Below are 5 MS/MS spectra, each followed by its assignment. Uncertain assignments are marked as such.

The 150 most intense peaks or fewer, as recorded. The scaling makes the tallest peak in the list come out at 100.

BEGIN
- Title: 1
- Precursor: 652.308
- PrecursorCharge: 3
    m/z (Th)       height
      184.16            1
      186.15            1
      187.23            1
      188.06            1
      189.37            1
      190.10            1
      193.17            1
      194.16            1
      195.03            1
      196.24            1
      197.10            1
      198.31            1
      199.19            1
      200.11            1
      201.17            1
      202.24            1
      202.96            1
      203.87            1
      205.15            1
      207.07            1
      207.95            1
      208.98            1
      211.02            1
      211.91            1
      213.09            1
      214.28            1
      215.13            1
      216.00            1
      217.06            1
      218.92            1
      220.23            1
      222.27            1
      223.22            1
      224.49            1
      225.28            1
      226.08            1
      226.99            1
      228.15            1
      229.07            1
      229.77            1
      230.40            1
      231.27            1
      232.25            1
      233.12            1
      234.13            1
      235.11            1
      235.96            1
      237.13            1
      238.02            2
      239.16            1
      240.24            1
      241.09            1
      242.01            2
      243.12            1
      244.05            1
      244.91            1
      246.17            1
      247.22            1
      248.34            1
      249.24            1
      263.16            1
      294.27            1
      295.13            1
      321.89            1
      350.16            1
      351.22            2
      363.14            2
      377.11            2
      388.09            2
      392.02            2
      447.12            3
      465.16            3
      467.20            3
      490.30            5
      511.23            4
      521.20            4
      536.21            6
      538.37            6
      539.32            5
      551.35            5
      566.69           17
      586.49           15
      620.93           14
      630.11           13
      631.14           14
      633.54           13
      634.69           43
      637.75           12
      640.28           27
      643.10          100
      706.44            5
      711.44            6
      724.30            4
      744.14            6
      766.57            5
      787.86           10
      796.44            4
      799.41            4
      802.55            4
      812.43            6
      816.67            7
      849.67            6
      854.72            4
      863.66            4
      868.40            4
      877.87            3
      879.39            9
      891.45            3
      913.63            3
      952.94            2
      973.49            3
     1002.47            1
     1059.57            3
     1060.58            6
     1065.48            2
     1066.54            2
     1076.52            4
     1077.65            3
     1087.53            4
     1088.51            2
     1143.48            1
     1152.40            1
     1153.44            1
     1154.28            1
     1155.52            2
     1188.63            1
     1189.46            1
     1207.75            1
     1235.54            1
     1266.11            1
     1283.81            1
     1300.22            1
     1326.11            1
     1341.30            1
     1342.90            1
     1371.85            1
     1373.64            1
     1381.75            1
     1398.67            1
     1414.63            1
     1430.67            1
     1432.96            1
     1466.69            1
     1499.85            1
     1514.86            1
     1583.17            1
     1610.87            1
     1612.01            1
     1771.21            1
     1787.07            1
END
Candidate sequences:
- STSTLYSQFQTAESENR[+6.0201] 75%
- another sequence or form 25%
Measured neutral mass: 1953.902 Da
Explained peaks: y11-18(2+) at 643.10, y5 at 640.28, y6 at 711.44, y7 at 812.43, b14(2+) at 766.57, b5 at 490.30, y9 at 1087.53, y4 at 511.23, b8 at 868.40, y9+i at 1088.51

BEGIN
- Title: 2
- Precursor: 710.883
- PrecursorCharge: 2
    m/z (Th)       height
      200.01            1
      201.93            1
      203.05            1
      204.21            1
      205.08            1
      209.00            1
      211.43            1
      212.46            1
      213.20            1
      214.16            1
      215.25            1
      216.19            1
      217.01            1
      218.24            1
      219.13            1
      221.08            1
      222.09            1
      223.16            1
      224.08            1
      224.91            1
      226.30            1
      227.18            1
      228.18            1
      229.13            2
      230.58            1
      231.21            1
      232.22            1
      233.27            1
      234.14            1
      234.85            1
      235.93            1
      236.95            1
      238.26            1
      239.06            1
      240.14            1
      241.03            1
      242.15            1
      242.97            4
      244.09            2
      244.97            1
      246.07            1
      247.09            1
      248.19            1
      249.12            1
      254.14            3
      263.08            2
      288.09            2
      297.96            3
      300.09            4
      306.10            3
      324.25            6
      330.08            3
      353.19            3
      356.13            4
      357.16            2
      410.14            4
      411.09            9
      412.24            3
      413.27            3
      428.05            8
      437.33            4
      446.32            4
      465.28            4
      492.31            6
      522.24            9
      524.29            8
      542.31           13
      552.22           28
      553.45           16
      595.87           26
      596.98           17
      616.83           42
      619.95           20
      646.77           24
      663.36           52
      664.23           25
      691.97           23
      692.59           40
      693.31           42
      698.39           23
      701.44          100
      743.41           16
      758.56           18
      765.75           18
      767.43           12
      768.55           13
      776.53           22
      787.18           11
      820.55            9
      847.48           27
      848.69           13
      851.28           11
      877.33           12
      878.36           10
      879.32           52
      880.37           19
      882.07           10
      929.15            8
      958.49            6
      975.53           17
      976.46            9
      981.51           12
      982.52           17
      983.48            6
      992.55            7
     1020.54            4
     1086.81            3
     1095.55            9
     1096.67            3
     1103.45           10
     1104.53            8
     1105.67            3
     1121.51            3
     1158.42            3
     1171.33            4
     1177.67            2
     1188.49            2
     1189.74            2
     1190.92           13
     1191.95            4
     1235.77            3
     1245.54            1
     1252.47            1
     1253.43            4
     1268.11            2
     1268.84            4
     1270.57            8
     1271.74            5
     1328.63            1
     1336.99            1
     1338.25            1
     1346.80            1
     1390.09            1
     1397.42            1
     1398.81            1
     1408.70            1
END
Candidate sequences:
- TESGAQALGNELVK[+4.0251] 99%
Calculated mass: 1419.7507 Da | Backbone bonds with an ion: 8 of 13 | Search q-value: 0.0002 | Measured neutral mass: 1419.751 Da | Order not shown by the fragments: T1-E2, S3-G4, G9-N10, E11-V13
Explained peaks: parent-18(2+) at 701.44, y6 at 663.36, y8 at 847.48, y12(2+) at 595.87, y6+i at 664.23, y7 at 776.53, y7-18 or b8 at 758.56, y9 at 975.53, y9+i at 976.46, y10(2+) at 524.29, b5-18 at 428.05, b13 at 1270.57, y9-17 at 958.49, y4 at 492.31, b13+i at 1271.74, b5 at 446.32, b3-18 at 300.09

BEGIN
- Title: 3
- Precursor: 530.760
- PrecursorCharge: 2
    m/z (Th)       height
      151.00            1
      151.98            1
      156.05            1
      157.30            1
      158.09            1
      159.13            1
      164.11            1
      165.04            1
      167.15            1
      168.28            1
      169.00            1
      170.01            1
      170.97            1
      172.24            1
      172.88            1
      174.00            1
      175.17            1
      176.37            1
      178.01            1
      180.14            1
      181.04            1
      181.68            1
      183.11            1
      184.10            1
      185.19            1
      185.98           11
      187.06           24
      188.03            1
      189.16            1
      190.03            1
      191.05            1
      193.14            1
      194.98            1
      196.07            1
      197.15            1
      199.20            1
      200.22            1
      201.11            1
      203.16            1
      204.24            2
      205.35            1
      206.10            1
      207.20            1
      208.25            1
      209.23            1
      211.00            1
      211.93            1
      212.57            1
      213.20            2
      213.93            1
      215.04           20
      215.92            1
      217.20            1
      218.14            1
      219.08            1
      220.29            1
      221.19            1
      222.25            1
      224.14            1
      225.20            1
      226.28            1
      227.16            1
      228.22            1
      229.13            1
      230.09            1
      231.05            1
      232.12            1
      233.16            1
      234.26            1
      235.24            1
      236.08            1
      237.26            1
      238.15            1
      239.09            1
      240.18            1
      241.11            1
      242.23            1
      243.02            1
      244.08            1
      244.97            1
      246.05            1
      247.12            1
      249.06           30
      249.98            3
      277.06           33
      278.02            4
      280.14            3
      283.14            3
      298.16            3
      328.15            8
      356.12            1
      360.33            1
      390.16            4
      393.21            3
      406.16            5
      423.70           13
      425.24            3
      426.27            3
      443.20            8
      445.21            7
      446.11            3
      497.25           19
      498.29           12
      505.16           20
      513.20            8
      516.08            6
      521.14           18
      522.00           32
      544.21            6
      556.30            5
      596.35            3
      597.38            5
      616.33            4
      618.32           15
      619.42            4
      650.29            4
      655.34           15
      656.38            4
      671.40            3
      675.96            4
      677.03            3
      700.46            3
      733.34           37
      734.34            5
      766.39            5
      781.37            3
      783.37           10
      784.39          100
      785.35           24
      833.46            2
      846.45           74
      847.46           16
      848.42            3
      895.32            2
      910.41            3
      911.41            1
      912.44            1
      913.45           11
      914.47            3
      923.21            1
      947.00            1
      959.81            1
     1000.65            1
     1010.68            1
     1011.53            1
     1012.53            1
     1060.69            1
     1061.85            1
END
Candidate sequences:
- FEEDFIEK[+4.0251] 99%
Calculated mass: 1059.5062 Da | Backbone bonds with an ion: 7 of 7 | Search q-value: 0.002 | Measured neutral mass: 1059.505 Da | Order not shown by the fragments: none
Explained peaks: y6 at 784.39, b2 at 277.06, parent-18(2+) at 522.00, a2 at 249.06, y6+i at 785.35, b4 at 521.14, y5 at 655.34, y7 at 913.45, y5(2+) at 328.15, b3 at 406.16, y6-18 at 766.39, b5-18 at 650.29, y5+i at 656.38, b7 at 910.41, b6 at 781.37, y2 at 280.14, y7+i at 914.47, y3 at 393.21, b7+i at 911.41

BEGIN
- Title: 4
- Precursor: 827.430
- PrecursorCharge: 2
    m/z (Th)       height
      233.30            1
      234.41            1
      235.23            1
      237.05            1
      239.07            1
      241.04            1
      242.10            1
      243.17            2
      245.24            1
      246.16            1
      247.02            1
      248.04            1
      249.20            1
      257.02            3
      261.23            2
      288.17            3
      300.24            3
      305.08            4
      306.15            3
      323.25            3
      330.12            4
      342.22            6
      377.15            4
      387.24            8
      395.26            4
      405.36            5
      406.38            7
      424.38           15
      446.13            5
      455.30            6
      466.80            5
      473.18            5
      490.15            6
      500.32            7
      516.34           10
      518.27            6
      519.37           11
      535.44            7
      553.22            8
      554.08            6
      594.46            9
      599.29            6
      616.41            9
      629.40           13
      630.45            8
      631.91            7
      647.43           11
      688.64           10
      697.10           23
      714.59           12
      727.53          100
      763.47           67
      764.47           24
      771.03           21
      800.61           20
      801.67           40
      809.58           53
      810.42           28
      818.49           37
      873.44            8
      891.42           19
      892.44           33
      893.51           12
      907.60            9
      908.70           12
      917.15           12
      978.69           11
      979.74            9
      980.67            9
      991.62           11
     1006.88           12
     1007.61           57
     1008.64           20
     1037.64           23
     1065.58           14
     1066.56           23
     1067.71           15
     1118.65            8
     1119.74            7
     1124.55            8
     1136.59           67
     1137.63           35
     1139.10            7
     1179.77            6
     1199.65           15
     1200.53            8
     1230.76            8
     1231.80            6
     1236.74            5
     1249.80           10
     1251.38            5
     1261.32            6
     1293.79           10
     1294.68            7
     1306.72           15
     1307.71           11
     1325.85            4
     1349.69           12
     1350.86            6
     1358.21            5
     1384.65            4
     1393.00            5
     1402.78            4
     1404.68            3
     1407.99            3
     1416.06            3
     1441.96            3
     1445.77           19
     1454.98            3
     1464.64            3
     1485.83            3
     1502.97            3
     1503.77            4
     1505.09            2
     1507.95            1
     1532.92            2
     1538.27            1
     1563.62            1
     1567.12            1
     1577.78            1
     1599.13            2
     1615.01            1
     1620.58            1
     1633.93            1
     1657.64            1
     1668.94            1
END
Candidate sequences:
- LSFGLEDEPLETATK[+4.0251] 99%
Calculated mass: 1652.8447 Da | Backbone bonds with an ion: 13 of 14 | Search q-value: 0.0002 | Measured neutral mass: 1652.845 Da | Order not shown by the fragments: P9-L10
Explained peaks: y13(2+) at 727.53, y7 at 763.47, y10 at 1136.59, y9 at 1007.61, parent-18(2+) at 818.49, y10+i at 1137.63, y8 at 892.44, y7+i at 764.47, y14(2+) at 771.03, y9+i at 1008.64, b8 at 891.42, y12 at 1306.72, y4 at 424.38, b6-18 at 629.40, y8+i at 893.51, y12+i at 1307.71, b6 at 647.43, y11 at 1249.80, y11-18(2+) at 616.41, b11 at 1230.76, b8-18 at 873.44, b4-18 at 387.24, y5 at 553.22, y10-18 at 1118.65, b5-18 at 500.32, b5 at 518.27, b4 at 405.36, b14 at 1503.77, b13 at 1402.78, b3-18 at 330.12, a4 at 377.15, b13-18 at 1384.65, b14-18 at 1485.83, y3 at 323.25

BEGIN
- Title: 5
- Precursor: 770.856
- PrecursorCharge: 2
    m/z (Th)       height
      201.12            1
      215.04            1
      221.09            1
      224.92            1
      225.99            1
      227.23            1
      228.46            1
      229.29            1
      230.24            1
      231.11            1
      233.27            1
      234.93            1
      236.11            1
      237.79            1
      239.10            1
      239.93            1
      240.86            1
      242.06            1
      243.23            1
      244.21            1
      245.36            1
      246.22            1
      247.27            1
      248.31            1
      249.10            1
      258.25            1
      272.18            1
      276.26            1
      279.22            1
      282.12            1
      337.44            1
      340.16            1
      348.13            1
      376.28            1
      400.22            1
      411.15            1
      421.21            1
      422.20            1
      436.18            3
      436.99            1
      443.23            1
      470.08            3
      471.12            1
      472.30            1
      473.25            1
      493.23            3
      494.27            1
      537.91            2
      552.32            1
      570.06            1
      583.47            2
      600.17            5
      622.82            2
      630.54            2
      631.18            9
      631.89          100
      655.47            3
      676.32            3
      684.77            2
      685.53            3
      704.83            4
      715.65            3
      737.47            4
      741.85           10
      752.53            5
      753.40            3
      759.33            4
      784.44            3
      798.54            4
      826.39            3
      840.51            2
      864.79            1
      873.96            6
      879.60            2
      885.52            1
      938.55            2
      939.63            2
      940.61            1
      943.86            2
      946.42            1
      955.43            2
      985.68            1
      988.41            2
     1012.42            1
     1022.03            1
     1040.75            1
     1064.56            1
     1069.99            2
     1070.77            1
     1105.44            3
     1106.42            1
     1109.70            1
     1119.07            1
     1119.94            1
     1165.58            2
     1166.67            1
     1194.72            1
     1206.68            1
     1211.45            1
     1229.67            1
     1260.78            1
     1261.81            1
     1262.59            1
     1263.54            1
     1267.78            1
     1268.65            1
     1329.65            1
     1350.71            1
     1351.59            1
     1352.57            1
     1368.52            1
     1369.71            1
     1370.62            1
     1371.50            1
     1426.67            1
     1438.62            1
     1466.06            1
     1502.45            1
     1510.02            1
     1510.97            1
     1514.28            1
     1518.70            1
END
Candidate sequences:
- YDPPLEDGAM[+15.9949]PSAR[+6.0201] 75%
- another sequence or form 25%
Measured neutral mass: 1539.697 Da
Explained peaks: y12(2+) at 631.89, y4 at 436.18, y8 at 826.39, b10 at 1105.44, b10+i at 1106.42, y4+i at 436.99

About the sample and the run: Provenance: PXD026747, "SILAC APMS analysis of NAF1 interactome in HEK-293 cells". Organism(s): Homo sapiens. Enzyme used for proteolysis: trypsin. Instrument | LTQ Orbitrap Elite. Low-resolution MS/MS; allow 0.5 m/z on fragment masses.